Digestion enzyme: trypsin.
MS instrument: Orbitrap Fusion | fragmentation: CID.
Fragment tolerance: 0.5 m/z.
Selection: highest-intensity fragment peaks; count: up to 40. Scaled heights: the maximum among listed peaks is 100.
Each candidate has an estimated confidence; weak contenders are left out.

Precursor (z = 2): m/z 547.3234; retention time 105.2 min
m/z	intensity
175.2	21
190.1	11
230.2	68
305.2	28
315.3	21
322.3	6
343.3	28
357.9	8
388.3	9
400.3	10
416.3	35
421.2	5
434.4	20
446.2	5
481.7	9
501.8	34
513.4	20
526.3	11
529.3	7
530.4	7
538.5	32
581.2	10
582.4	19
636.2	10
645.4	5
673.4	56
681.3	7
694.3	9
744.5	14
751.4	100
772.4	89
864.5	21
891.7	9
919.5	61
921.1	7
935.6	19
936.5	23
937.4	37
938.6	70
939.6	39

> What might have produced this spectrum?
#1 (+229.16)-IGLC(+57.02)VFR | confident

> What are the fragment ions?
{"y1": 175.2, "y2": 322.3, "y3": 421.2, "y4": 581.2, "y5": 694.3, "y6": 751.4, "b1": 343.3, "b2": 400.3, "b3": 513.4, "b4": 673.4, "b5": 772.4, "b6": 919.5, "y2-17": 305.2, "a1": 315.3, "a4": 645.4, "a5": 744.5, "precursor-18(2+)": 538.5}